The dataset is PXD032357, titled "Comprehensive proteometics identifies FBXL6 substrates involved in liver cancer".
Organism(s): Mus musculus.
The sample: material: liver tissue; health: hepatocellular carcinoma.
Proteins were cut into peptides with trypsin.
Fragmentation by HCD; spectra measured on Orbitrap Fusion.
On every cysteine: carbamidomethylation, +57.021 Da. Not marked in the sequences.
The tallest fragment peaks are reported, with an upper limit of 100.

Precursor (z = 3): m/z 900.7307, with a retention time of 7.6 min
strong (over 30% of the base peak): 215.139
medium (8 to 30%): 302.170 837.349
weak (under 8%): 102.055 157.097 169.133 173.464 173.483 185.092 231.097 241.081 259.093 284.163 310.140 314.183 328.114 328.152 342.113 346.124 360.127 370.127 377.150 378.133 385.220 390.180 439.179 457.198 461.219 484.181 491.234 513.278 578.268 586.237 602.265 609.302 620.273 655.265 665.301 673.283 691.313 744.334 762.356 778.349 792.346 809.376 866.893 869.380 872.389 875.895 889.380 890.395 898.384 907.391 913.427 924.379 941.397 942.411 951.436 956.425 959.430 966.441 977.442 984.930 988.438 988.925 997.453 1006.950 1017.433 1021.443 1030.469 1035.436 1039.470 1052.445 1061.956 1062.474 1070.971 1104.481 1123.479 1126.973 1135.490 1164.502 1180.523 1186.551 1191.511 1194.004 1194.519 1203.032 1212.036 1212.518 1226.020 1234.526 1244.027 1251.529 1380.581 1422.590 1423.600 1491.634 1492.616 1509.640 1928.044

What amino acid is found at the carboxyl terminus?
Residue: valine (V).

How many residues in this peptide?
The peptide is 24 residues long.

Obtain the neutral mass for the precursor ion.
2699.170 Da, i.e. (m/z − 1.00728) × 3.

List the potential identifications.
ETM[Oxidation]K[GG]AAQSPQQHSSGDPTEEESPV
Confidence: 99%

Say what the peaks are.
215.139: y(2), 302.170: y(3), 907.391: b(16) 2+, 185.092: internal SP, 102.055: a(1), 898.384: b(16)-H2O 2+, 241.081: internal EE-H2O, 259.093: internal EE, 744.334: b(6)-H2O, 997.453: b(18)-H2O 2+, 457.198: internal PTEE, 157.097: internal SP-CO, 890.395: b(7), 1070.971: b(19) 2+, 586.237: internal PTEEE, 665.301: internal PQQHSS, 977.442: b(8), 1234.526: b(22)-H2O 2+, 1135.490: b(20) 2+, 762.356: b(6), 1061.956: b(19)-H2O 2+, 385.220: internal K[GG]AA, 360.127: b(3)-H2O, 328.114: internal EES-H2O, 872.389: b(7)-H2O, 1126.973: b(20)-NH3 2+, 328.152: internal PTE, 691.313: b(5), 310.140: internal PTE-H2O, 491.234: internal PQQH, 578.268: internal PQQHS, 620.273: b(4), 231.097: b(2), 390.180: internal M[Oxidation]K[GG], 602.265: b(4)-H2O, 314.183: internal K[GG]A, 513.278: internal K[GG]AAQ, 284.163: y(3)-H2O, 346.124: internal EES, 869.380: y(8)-H2O, 461.219: internal M[Oxidation]K[GG]A, 1191.511: b(21)-NH3 2+, 378.133: b(3), 959.430: b(8)-H2O

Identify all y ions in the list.
y2 and y3.